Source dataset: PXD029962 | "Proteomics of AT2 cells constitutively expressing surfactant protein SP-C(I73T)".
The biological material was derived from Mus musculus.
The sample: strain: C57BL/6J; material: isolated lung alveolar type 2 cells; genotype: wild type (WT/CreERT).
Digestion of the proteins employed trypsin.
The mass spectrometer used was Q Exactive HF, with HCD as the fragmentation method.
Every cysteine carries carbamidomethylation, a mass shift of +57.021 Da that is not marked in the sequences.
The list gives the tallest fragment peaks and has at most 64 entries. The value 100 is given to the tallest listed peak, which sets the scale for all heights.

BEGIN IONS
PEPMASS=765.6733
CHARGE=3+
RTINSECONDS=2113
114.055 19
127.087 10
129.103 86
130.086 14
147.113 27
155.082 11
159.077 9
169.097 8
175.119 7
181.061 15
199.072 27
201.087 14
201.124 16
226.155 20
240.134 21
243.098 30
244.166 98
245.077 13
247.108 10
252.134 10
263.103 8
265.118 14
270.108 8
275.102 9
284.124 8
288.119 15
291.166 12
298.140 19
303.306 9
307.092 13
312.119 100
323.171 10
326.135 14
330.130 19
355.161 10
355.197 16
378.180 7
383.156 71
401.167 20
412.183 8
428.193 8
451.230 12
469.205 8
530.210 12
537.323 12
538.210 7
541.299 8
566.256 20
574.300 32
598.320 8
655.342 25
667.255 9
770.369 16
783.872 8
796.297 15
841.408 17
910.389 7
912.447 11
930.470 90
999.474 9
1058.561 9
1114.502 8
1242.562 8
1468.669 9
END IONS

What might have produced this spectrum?
[Acetyl]-AESAESGGPPGAQDSAADGGPAEPK
Assignment confidence: 99%
Lower-ranked matches: nothing close

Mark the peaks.
* 147.113 = y1
* 244.166 = y2
* 541.299 = y5
* 598.320 = y6
* 655.342 = y7
* 770.369 = y8
* 841.408 = y9
* 912.447 = y10
* 999.474 = y11
* 1114.502 = y12
* 1242.562 = y13
* 114.055 = b1
* 243.098 = b2
* 330.130 = b3
* 401.167 = b4
* 530.210 = b5
* 129.103 = y1-H2O
* 130.086 = y1-NH3
* 226.155 = y2-H2O
* 355.197 = y3-H2O
* 312.119 = b3-H2O
* 383.156 = b4-H2O
* 127.087 = internal GP-CO
* 155.082 = internal GP
* 159.077 = internal SA
* 169.097 = internal PA
* 201.087 = internal AE
* 252.134 = internal GPP
* 270.108 = internal ESA-H2O
* 288.119 = internal ESA
* 298.140 = internal PAE
* 323.171 = internal PPGA
* 355.161 = internal GPAE
* 451.230 = internal PPGAQ
* 469.205 = internal PGAQD
* 566.256 = internal PPGAQD

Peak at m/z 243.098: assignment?
The peak at m/z 243.098 comes from b2, that is, the first 2 residues (AE), charge 1+.